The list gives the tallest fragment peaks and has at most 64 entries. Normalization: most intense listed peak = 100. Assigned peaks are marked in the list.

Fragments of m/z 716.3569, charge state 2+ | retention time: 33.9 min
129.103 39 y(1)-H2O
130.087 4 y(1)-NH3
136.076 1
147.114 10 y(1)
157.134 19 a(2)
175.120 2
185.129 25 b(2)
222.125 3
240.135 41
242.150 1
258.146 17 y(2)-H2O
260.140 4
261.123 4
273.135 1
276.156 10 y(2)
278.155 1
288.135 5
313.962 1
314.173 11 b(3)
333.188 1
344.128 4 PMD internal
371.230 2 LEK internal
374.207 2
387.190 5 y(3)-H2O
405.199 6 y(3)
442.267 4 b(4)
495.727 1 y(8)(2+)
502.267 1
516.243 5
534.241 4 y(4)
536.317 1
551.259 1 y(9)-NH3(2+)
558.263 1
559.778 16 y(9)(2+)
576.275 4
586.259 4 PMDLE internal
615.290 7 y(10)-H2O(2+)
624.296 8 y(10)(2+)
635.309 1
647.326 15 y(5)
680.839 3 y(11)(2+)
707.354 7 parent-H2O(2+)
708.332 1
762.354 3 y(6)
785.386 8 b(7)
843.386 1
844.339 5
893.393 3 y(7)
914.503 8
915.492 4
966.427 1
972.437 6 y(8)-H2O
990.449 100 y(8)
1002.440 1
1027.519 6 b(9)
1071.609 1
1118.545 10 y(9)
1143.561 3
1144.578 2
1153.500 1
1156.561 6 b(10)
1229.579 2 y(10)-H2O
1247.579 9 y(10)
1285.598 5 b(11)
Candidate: ALEKPMDLEEEK
Assignment confidence: confident
Explained intensity: 77%
From protein: Calmegin (CLGN, O14967)
Location: 529-540
Taxon: Homo sapiens
Observed mass: 1430.699 Da
Residues the ladder does not order: none

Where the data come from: Organism: Homo sapiens. Precursor fragmentation: HCD.